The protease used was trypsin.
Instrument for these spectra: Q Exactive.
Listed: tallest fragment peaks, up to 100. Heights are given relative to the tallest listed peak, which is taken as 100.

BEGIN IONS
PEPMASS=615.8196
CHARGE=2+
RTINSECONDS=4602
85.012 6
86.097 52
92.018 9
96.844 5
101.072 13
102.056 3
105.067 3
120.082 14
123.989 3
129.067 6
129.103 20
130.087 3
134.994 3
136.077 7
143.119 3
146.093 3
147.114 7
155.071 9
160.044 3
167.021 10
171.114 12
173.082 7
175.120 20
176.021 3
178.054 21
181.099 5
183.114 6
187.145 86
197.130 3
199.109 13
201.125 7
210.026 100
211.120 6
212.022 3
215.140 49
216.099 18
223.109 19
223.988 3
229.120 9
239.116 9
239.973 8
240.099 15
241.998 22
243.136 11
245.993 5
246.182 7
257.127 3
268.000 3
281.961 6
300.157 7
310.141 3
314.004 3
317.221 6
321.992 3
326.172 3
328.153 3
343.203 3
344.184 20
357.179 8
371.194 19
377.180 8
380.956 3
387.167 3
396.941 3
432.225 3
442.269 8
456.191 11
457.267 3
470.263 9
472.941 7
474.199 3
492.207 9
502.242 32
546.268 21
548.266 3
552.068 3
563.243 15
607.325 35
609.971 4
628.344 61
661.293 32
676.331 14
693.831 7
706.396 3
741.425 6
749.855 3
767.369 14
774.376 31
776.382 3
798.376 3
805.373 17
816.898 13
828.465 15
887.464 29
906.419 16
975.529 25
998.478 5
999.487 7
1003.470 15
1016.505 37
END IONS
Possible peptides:
  TLELLDNGAER - 99%
Theoretical neutral mass: 1229.6252 Da; Error: -0.4 ppm; Explained intensity: 31%; Cleavages seen: 7 of 10; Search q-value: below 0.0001; Observed mass: 1229.625 Da; Order not shown by the fragments: T1-L2, G8-E10
Peak labels:
ion	m/z
immonium L/I	86.097
immonium E	102.056
y1	175.120
a2	187.145
b2-H2O	197.130
b2	215.140
b3-H2O	326.172
b3	344.184
y4	432.225
b4	457.267
y5	546.268
y6	661.293
y7	774.376
y8	887.464
y9-NH3	999.487
y9	1016.505
Likely also present: LDPTELADSDR/2 at m/z 616.30, with b2 229.120, y3 377.180, y4 492.207, y5 563.243, y6 676.331, y7 805.373, y8 906.419, y9 1003.470